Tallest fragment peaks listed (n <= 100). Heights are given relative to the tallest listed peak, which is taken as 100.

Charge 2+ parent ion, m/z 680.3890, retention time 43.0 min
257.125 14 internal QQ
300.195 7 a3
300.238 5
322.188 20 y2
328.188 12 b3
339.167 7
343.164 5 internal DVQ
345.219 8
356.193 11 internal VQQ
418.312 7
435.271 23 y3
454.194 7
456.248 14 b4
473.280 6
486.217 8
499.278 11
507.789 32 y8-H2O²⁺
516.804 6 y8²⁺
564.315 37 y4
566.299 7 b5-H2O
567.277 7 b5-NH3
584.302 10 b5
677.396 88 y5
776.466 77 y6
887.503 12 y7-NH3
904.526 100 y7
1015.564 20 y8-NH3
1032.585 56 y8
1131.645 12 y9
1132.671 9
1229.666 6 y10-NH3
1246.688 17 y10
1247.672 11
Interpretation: LDVQQVLELFR, 0.90
Mods: none
Molecular formula: C62H102N16O18
Precursor error: +5.6 ppm
Intensity explained: 88%
Cleavages seen: 9 of 10
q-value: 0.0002
Source protein: DNA-binding response regulator (MXAN_1093, Q1DDC0)
Residues whose order the peaks leave open: F10-R11

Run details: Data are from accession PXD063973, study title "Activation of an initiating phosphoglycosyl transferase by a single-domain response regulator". Sampled organism(s): Myxococcus xanthus DK 1622. Recorded for this sample: strain: DK1622 background; material: cells. The protease used was trypsin. Fragmentation was carried out by HCD, with Orbitrap Exploris 480 as the instrument.